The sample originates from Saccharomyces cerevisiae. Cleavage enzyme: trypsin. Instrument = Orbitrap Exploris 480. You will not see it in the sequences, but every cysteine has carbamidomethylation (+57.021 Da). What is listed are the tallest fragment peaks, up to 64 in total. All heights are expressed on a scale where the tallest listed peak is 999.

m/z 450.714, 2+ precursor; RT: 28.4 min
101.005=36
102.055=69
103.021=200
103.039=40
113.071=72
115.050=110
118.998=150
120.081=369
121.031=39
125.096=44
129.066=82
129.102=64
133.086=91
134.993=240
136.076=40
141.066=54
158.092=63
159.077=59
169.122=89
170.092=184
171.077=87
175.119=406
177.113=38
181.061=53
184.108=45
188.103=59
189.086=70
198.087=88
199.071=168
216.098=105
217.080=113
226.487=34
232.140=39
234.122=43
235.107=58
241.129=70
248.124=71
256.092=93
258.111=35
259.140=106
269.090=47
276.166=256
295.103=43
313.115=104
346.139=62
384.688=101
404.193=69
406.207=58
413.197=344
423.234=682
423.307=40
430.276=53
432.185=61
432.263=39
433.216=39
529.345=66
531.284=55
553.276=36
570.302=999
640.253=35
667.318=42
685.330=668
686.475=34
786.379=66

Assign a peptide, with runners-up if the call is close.
GGTDFFTR
Probability: 0.99
Close rivals: -

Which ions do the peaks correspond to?
175.119 (y1), 276.166 (y2), 423.234 (y3), 570.302 (y4), 685.330 (y5), 786.379 (y6), 115.050 (b2), 216.098 (b3), 158.092 (y1-NH3), 259.140 (y2-NH3), 406.207 (y3-NH3), 553.276 (y4-NH3), 667.318 (y5-H2O), 384.688 (y6-H2O^2+), 413.197 (y7-H2O^2+), 198.087 (b3-H2O), 313.115 (b4-H2O), 188.103 (a3), 141.066 (int(GT-H2O)), 159.077 (int(GT)), 189.086 (int(TD-CO)), 199.071 (int(TD-H2O)), 217.080 (int(TD)), 120.081 (imm. F)

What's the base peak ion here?
Assignment for m/z 570.302: y4, i.e. the last 4 residues (FFTR), charge 1+.